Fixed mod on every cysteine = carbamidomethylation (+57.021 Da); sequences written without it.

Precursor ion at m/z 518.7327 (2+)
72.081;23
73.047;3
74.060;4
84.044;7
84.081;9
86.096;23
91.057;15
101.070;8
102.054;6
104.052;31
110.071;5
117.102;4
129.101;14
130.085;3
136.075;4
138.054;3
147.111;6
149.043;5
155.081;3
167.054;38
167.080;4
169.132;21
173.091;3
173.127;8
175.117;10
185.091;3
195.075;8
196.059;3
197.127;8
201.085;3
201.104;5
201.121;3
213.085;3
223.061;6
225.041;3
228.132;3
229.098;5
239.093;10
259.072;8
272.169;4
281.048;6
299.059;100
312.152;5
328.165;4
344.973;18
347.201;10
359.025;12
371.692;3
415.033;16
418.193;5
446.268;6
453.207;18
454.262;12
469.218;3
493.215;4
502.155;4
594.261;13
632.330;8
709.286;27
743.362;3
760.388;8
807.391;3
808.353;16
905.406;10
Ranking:
* MPVDTACSR | secure, 99%
Chemical formula: C40H69N13O15S2 | Protein's organism: Sparus aurata | Order taken from the database: A6-S8
Assignments:
72.081  immonium V
74.060  immonium T
104.052  immonium M
175.117  y(1)
201.104  a(2)
229.098  b(2)
312.152  internal PVD
328.165  b(3)
453.207  y(8)++
493.215  y(4)
594.261  y(5)
709.286  y(6)
808.353  y(7)
905.406  y(8)

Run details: Sample organism: Sparus aurata. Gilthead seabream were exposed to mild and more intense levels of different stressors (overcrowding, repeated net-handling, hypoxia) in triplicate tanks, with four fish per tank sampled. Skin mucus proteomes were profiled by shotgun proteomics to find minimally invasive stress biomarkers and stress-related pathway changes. Sample conditions: material: skin mucus; treatment: hypoxia. Proteins were cut into peptides with trypsin. Data were collected on Q Exactive.